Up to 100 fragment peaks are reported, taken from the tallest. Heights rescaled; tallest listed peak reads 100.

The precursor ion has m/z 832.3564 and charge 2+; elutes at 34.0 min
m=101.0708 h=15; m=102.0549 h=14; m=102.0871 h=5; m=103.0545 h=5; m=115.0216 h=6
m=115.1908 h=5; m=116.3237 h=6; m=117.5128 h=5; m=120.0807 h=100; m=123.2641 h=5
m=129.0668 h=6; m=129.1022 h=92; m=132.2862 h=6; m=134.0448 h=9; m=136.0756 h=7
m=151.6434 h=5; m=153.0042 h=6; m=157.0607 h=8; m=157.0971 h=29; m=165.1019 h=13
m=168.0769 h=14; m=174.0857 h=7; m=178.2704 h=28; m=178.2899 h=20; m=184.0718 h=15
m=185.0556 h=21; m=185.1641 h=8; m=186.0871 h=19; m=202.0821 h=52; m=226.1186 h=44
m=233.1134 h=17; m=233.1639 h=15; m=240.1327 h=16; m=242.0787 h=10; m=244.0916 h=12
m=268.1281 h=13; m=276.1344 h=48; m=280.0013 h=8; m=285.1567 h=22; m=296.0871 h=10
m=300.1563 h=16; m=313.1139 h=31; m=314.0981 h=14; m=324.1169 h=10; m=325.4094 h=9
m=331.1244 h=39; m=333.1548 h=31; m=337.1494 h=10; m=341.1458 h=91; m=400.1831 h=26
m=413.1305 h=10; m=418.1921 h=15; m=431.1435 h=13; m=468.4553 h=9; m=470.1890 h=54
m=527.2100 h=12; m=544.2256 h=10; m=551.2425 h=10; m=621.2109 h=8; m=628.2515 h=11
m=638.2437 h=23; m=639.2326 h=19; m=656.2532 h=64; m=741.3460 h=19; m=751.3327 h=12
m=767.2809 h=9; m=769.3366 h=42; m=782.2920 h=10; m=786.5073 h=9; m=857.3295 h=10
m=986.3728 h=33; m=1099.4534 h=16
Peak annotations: 134.04 y1 | 233.11 y2 | 418.19 y4 | 202.08 b2 | 331.12 b3 | 857.33 b8 | 986.37 b9 | 1099.45 b10 | 400.18 y4-H2O | 184.07 b2-H2O | 185.06 b2-NH3 | 313.11 b3-H2O | 314.10 b3-NH3 | 782.29 b7-H2O | 174.09 a2 | 285.16 internal-QGV | 300.16 internal-GEL | 333.15 internal-FQG | 341.15 internal-PQD | 431.14 internal-DEGE | 470.19 internal-EPQD | 527.21 internal-PQDEG | 656.25 internal-PQDEGE | 101.07 Q immonium | 102.05 E immonium | 120.08 F immonium
Top hit: NSEPQDEGELFQGVD
Match probability: 99%
Also possible: none found
Chemical formula: C69H102N18O30 | Calculated monoisotopic mass: 1662.7009 Da | Error: -1.6 ppm | From protein: Neurosecretory protein VGF (VGF, O15240) | Protein positions: 64-78 | Organism: Homo sapiens

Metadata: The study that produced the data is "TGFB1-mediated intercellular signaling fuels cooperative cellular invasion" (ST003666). The sample was obtained from Homo sapiens. Conditions of this sample: material: conditioned medium; strain: leader subpopulation. The proteins underwent trypsin digestion. MS2 spectra: HCD, acquired on Thermo Orbitrap Fusion Lumos Tribrid.